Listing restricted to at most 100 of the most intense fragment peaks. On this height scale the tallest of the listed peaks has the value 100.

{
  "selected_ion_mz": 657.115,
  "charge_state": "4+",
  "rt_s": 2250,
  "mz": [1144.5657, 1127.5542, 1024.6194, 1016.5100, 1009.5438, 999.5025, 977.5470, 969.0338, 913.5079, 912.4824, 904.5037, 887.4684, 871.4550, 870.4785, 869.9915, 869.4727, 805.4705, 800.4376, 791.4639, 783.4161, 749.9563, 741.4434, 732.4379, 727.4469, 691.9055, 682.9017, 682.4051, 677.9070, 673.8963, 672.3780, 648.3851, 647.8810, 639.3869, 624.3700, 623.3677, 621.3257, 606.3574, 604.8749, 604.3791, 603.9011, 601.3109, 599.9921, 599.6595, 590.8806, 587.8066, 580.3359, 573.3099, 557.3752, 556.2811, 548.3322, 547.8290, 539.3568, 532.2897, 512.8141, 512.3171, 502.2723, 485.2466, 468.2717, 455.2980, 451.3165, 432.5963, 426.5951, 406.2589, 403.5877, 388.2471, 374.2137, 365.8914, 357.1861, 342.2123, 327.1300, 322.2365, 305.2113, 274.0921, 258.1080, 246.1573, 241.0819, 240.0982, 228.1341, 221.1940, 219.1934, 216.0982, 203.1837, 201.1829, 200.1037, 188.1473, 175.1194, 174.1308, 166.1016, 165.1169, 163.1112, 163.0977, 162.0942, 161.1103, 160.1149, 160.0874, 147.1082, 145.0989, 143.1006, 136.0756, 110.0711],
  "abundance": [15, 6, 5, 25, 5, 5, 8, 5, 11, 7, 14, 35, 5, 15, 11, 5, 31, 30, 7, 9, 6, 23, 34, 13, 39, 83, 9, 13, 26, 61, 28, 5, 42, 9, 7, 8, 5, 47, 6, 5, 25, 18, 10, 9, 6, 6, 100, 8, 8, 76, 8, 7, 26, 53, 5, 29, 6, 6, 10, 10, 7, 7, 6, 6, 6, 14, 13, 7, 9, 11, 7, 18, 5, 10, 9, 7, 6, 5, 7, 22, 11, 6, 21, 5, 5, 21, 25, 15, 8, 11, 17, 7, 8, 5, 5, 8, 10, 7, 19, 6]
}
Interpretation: [+304.2054]-TAK[+304.2054]DALSSVQESQVAQQAR
Certainty: confident, 99%
Modified residues: an iTRAQ 8-plex tag on the N-terminus and an iTRAQ 8-plex tag on K3
Elemental formula: C96[13C]14H189N33[15N]2O38
Monoisotopic mass: 2624.4343 Da
Intensity explained: 62%
Backbone bonds with an ion: 17 of 18
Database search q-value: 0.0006
Source protein: Apolipoprotein C-III (APOC3, P19035)
Order not fixed by the main ion series: A2-K3
Annotation:
175.1194	y1
200.1037	internal AQ
216.0982	internal SQ
228.1341	internal VQ
240.0982	internal QE-H2O
246.1573	y2
258.1080	internal QE
305.2113	whole tag
357.1861	y3-NH3
374.2137	y3
406.2589	b1
455.2980	b3 2+
485.2466	y4-NH3
502.2723	y4
512.8141	b4 2+
548.3322	b5 2+
556.2811	y5-NH3
573.3099	y5
604.8749	b6 2+
639.3869	b7-H2O 2+
648.3851	b7 2+
672.3780	y6
682.9017	b8-H2O 2+
691.9055	b8 2+
732.4379	b9-H2O 2+
741.4434	b9 2+
783.4161	y7-NH3
800.4376	y7
805.4705	b10 2+
869.9915	b11 2+
887.4684	y8
904.5037	b12-H2O 2+
913.5079	b12 2+
969.0338	b13-NH3 2+
977.5470	b13 2+
1016.5100	y9
1024.6194	b4
1127.5542	y10-NH3
1144.5657	y10

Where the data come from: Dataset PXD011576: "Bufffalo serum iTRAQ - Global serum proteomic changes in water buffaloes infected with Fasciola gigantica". Sample source (organism): Bos taurus. The study examines how infection with the liver fluke Fasciola gigantica changes the serum proteome of water buffaloes, in search of diagnostic biomarkers. Infected and mock-infected buffaloes were sampled at 3, 42 and 70 days post-infection, and pooled serum samples were compared by iTRAQ 8-plex labelling. Selected proteins were then validated by PRM. The sample: material: serum; extract: abundant protein depletion (ProteoMiner), tryptic peptides. enzyme=trypsin. Spectra from LTQ Orbitrap, fragmentation method HCD.